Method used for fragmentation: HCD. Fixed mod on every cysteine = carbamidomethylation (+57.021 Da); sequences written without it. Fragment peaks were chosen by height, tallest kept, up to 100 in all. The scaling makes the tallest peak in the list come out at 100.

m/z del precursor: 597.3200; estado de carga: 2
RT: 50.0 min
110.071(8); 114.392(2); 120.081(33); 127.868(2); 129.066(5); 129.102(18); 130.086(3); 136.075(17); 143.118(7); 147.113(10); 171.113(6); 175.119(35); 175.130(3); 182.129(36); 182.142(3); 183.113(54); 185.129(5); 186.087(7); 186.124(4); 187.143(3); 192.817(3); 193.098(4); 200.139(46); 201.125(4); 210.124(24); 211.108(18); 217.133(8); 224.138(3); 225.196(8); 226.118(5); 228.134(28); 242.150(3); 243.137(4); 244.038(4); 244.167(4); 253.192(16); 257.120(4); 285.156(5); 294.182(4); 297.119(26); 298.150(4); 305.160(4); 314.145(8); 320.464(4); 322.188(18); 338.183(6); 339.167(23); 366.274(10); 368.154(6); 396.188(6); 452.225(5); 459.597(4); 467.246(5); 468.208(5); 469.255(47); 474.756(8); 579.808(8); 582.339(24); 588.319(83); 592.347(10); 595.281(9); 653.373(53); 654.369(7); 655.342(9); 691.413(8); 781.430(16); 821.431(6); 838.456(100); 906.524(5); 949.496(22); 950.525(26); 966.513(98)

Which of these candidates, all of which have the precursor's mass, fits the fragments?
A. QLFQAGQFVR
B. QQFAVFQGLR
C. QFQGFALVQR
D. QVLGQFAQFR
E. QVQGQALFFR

E. Looking at matched b and y ions, we get 3 for A, 2 for B, 1 for C, 4 for D and 9 for E.

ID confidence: good, 90%
Fragment ions: 120.081 [Imm-F], 175.119 [y1], 185.129 [int(AL)], 186.087 [int(QG)], 200.139 [a2], 210.124 [b2-18], 211.108 [b2-17], 228.134 [b2], 285.156 [int(VQG)], 305.160 [y2-17], 314.145 [int(QGQ)], 322.188 [y2], 338.183 [b3-18], 339.167 [b3-17], 396.188 [b4-17], 452.225 [y3-17], 469.255 [y3], 582.339 [y4], 588.319 [precursor-18^2], 595.281 [b6-17], 653.373 [y5], 781.430 [y6], 821.431 [y7-17], 838.456 [y7], 949.496 [y8-17], 966.513 [y8]